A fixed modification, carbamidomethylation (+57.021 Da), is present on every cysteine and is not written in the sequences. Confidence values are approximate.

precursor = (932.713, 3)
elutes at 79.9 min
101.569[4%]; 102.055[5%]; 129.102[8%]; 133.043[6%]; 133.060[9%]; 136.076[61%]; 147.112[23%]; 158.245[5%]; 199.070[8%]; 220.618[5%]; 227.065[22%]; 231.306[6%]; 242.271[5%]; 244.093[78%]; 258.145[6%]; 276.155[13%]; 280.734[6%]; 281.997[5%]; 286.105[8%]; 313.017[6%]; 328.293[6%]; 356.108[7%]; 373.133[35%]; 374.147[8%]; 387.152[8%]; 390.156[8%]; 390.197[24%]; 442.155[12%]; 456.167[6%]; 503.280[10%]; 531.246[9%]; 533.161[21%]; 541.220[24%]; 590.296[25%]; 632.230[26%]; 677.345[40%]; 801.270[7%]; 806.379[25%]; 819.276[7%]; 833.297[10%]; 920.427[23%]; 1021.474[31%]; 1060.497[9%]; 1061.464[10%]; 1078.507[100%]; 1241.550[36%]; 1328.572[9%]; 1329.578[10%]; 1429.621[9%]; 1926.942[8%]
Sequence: DQECVNSCASSETSYGTNESSLNEK [99%]
Modifications: only the fixed ones; Chemical formula: C108H170N32O51S2; Calculated mass: 2795.1134 Da; Cleavages seen: 17 of 24; Source protein: Zinc finger FYVE domain-containing protein 16 (ZFYVE16, Q7Z3T8); Neutral mass: 2795.117 Da; Order taken from the database: D1-Q2, N6-S7, C8-E12
Peaks accounted for: E immonium = 102.055 | y1-H2O+ = 129.102 | C(cam) immonium = 133.043 | Y immonium = 136.076 | y1+ = 147.112 | b2-NH3+ = 227.065 | b2+ = 244.093 | y2-H2O+ = 258.145 | y2+ = 276.155 | b3-NH3+ = 356.108 | b3+ = 373.133 | CVN internal = 374.147 | y3+ = 390.197 | y4+ = 503.280 | y10-NH3++ = 531.246 | b4+ = 533.161 | b5+ = 632.230 | y6+ = 677.345 | y7+ = 806.379 | b7+ = 833.297 | y8+ = 920.427 | y9+ = 1021.474 | y10-H2O+ = 1060.497 | y10-NH3+ = 1061.464 | y10+ = 1078.507 | y11+ = 1241.550 | y12+ = 1328.572 | y12+ 13C = 1329.578 | y13+ = 1429.621

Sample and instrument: Taxonomy: Homo sapiens. Recorded for this sample: material: colorectal tissue, microdissected cells (FFPE); clinical group: adenoma. Cleaved with trypsin. Fragmentation method: HCD.